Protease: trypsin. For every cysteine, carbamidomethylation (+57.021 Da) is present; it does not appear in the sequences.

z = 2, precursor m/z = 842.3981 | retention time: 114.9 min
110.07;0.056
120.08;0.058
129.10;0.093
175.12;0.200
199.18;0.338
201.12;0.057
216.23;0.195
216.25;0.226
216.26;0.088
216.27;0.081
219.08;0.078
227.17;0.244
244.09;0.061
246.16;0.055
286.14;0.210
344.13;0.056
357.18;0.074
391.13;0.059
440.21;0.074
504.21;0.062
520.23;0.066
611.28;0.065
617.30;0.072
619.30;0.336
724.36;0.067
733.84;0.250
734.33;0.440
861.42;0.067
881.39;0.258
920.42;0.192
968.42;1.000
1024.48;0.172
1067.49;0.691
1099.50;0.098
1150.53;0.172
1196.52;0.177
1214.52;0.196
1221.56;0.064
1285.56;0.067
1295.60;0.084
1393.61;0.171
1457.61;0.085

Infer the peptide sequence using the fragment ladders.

Neutral precursor mass: 1682.782 Da, from m/z 842.3981 at charge 2+.

y ladder, starting at 19.018 for water plus a proton, read from the C-terminus:
y1 175.12: +156.10 = R
y2 246.16: +71.04 = A
y4 520.23: +274.07 = a mass that would fit C(+57.02) + N
y5 619.30: +99.07 = V
y7 881.39: +262.09 = a mass that would fit D + F, or M + M
y8 968.42: +87.03 = S
y9 1067.49: +99.07 = V
y10 1214.52: +147.03 = M(+15.99)
y11 1285.56: +71.04 = A
y13 1457.61: +172.05 = a mass that would fit D + G
Last y -> MH+ (whole peptide): 226.18 = possibly L/I + L/I

The b-ion series, read from the N-terminus, with a start of 1.007 (one proton):
b2 227.17: +226.16 = possibly L/I + L/I
b ion 617.30: +390.13 = unidentified residues

These steps get as far as <gap 226.16><gap 172.05>AM[Oxidation]VS<gap 262.09>V<gap 274.07>AR, leaving the gaps open.

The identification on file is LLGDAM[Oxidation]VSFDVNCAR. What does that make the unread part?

226.16 = LL (calculated 226.168)
172.05 = GD (calculated 172.048)
262.09 = FD (calculated 262.095)
274.07 = NC[Carbamidomethyl] (calculated 274.074)
Calculated mass 1682.776 Da; observed 1682.782 Da.

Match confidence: confident, 99%
Assignments: y1 (175.12), y2 (246.16), y4 (520.23), y5 (619.30), y7 (881.39), y8 (968.42), y9 (1067.49), y10 (1214.52), y11 (1285.56), y13 (1457.61), b2 (227.17), b6 (617.30), y10-CH4SO (1150.53), y10-H2O (1196.52), y11-CH4SO (1221.56), y13-CH4SO (1393.61), a2 (199.18), AM[Oxidation] internal (219.08), GDA internal (244.09), LGD internal (286.14), LGDA internal (357.18), GDAM[Oxidation] internal (391.13), F immonium (120.08)